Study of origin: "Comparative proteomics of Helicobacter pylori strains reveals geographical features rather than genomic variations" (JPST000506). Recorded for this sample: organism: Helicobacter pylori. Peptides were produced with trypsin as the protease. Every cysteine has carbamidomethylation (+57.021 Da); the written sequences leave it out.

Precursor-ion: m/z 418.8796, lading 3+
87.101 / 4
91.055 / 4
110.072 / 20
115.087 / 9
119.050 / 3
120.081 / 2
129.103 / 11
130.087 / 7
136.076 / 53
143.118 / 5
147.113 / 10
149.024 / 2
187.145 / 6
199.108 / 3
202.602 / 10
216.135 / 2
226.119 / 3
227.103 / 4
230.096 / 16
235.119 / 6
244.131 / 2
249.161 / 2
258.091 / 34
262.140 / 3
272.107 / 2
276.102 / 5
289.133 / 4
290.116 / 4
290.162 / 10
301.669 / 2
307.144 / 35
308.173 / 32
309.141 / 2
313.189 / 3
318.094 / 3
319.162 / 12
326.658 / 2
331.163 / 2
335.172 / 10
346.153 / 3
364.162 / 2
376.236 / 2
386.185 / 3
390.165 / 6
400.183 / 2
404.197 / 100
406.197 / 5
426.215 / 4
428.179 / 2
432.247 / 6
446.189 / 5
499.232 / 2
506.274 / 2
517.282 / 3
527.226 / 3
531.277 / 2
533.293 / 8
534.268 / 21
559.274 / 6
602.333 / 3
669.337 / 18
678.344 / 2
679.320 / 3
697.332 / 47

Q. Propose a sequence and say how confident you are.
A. KSDDLYTIGDK (0.99)

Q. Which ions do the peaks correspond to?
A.
136.076  immonium Y
319.162  y3
129.103  y1-H2O
147.113  y1
533.293  y5
130.087  y1-NH3
559.274  b5
432.247  y4
446.189  b4
199.108  b2-NH3
318.094  int. SDD
262.140  y2
428.179  b4-H2O
331.163  b3
244.131  y2-H2O
678.344  y6-H2O
216.135  b2
531.277  a5

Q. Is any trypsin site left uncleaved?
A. missed=1; after K1.

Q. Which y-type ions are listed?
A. y1, y2, y3, y4 and y5.

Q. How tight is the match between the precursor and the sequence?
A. The calculated m/z comes out at 418.8786, for an error of +2.4 ppm.